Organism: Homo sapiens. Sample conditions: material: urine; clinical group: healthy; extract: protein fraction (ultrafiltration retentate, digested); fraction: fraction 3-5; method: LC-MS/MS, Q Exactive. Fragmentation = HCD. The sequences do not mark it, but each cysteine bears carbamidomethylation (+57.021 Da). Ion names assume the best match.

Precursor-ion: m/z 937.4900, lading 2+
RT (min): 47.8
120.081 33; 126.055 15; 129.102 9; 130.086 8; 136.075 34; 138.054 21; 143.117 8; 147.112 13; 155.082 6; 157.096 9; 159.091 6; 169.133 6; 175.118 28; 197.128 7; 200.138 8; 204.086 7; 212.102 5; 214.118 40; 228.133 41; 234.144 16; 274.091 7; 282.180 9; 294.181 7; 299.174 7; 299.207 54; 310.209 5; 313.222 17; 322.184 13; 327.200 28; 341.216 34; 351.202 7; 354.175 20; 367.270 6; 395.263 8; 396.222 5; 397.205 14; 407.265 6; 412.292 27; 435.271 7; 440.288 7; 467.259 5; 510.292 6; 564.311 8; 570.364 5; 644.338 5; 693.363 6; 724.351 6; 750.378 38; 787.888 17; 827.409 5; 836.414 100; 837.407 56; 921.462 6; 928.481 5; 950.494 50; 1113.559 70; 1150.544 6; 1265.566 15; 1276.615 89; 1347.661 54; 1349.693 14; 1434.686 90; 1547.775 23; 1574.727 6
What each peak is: 175.118 y1 +R, 322.184 y2 +F, 435.271 y3 +I, 564.311 y4 +E, 693.363 y5 +E, 750.378 y6 +G, 837.407 y7 +S, 950.494 y8 +L, 1113.559 y9 +Y, 1276.615 y10 +Y, 1347.661 y11 +A, 1434.686 y12 +S, 1547.775 y13 +L, 157.096 b2 +VG, 214.118 b3 +G, 327.200 b4 +L, 440.288 b5 +L, 129.102 a2, 299.207 a4, 412.292 a5, 928.481 p-H2O^2+, 228.133 GGL internal, 341.216 GGLL internal, 120.081 F immonium, 136.075 Y immonium
Hits:
#1 VGGLLSAYYLSGEEIFR (99%)
Chemical formula: C87H132N20O26
Monoisotopic mass: 1872.9622 Da
Error: +1.8 ppm
Share of listed intensity explained: 66%
Backbone bonds with an ion: 15 of 16
Taxon: Homo sapiens
Order not shown by the fragments: V1-G2